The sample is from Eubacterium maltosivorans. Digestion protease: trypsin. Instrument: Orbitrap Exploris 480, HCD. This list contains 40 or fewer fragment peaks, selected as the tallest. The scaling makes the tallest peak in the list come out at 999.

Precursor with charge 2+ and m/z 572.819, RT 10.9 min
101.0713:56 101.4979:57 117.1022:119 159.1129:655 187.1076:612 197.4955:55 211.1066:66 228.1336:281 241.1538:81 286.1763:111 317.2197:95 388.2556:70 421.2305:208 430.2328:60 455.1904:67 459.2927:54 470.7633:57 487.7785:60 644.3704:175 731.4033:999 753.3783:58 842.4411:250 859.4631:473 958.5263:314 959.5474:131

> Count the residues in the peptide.
Its length is 12 residues.

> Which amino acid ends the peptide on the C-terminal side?
Lysine, symbol K.

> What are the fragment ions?
| m/z | ion |
|---|---|
| 317.2197 | y3+ +GIK |
| 388.2556 | y4+ +A |
| 459.2927 | y5+ +A |
| 644.3704 | y7+ +AN |
| 731.4033 | y8+ +S |
| 859.4631 | y9+ +Q |
| 430.2328 | y9++ |
| 958.5263 | y10+ +V |
| 187.1076 | b2+ +SV |
| 286.1763 | b3+ +V |
| 842.4411 | y9-NH3+ |
| 421.2305 | y9-H2O++ |
| 470.7633 | y10-H2O++ |
| 159.1129 | a2+ |
| 228.1336 | internal-VQ |
| 101.0713 | imm. Q |

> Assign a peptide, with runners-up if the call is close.
SVVQSANAAGIK [firm, 99%]

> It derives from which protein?
fructose-bisphosphate aldolase (CPZ25_019360, A0A4P9CCH4), residues 142 to 153.

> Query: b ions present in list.
b2 and b3.